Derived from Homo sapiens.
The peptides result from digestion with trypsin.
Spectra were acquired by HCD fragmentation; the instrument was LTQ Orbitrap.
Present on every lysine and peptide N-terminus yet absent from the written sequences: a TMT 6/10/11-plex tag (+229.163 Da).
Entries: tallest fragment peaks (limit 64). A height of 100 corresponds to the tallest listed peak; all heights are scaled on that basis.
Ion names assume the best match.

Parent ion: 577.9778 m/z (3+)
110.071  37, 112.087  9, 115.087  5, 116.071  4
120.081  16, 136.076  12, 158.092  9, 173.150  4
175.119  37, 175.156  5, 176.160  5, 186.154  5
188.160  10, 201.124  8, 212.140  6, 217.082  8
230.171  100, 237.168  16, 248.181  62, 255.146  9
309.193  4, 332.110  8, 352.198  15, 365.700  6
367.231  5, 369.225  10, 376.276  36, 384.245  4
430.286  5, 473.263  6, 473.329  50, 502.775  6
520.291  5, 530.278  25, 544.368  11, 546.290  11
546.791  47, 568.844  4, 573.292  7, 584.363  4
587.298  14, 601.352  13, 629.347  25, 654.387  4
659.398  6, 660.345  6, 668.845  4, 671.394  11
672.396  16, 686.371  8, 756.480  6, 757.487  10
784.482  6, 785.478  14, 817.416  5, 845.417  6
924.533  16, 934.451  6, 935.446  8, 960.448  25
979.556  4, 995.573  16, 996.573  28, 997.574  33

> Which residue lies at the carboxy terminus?
K, that is, lysine.

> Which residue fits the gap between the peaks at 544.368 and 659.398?
The peaks are 115.030 apart, matching aspartate (D) with residue mass 115.027.

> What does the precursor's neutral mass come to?
1730.912 Da, found by subtracting 1.00728 from the m/z and multiplying the difference by 3.

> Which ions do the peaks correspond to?
- 376.276: y1 +K
- 473.329: y2 +P
- 237.168: y2++
- 544.368: y3 +A
- 659.398: y4 +D
- 530.278: b3 +ENG
- 629.347: b4 +V
- 845.417: b6 +TD
- 960.448: b7 +D
- 601.352: a4
- 332.110: int. TDD
- 230.171: tag ion

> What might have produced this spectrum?
#1 ENGVTDDLDAPK: firm, 99%